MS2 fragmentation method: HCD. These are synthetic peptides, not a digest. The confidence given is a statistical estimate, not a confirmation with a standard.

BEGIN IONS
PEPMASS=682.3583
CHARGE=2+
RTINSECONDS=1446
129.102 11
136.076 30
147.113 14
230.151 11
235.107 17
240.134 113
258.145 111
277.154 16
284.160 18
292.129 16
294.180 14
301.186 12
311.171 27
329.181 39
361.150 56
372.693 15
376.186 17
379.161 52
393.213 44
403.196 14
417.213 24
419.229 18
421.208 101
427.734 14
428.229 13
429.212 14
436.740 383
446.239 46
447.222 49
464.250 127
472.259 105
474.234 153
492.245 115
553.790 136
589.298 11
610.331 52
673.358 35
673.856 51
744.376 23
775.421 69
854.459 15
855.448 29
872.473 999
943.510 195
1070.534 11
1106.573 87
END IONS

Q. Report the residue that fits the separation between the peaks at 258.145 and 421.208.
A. The residue matching the gap of 163.063 is tyrosine (Y), residue mass 163.063.

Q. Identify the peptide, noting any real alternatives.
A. {"GSIYAPPNNRFK": "99%"}

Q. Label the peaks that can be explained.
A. 129.102 [y1-H2O] | 136.076 [Imm-Y] | 147.113 [y1] | 230.151 [a3] | 235.107 [int(YA)] | 240.134 [b3-H2O] | 258.145 [b3] | 277.154 [y2-NH3] | 294.180 [y2] | 393.213 [a4] | 403.196 [b4-H2O] | 421.208 [b4] | 428.229 [y7-NH3^2] | 429.212 [int(YAPP)] | 436.740 [y7^2] | 464.250 [a5] | 472.259 [y8^2] | 474.234 [b5-H2O] | 492.245 [b5] | 553.790 [y9^2] | 589.298 [b6] | 610.331 [y10^2] | 673.358 [precursor-H2O^2] | 673.856 [precursor-H2O^2 M+1] | 775.421 [y6] | 855.448 [y7-NH3] | 872.473 [y7] | 943.510 [y8] | 1070.534 [b10] | 1106.573 [y9]